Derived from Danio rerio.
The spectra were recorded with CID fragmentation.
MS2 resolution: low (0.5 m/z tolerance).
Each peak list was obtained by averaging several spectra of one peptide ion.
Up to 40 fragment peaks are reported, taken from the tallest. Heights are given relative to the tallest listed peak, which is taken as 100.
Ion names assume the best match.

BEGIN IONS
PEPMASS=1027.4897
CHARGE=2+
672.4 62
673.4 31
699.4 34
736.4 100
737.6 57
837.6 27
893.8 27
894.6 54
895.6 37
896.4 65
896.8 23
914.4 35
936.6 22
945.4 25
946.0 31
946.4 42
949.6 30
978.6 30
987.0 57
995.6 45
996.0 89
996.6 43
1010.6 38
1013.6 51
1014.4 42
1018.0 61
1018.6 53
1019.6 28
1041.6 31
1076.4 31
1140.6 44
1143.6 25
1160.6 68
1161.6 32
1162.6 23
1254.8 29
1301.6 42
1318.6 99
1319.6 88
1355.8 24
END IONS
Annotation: 699.4: b6, 736.4: y6, 737.6: y6 13C, 837.6: y7, 894.6: y8, 895.6: y8 13C, 896.4: b8-H2O, 914.4: b8, 1013.6: b9, 1014.4: b9 13C, 1018.6: parent-H2O(2+), 1041.6: y9, 1140.6: y10, 1143.6: b10-NH3, 1160.6: b10, 1161.6: b10 13C, 1318.6: b12, 1319.6: b12 13C, 1355.8: y12
Possible peptides: {"GHVFEESQVM(ox)GTPM(ox)FVVK": "90%"}
Molecular formula: C91H140N22O28S2
Explained intensity: 54%
Cleavages seen: 6 of 17
Order taken from the database: G1-E6, S7-Q8, P13-K18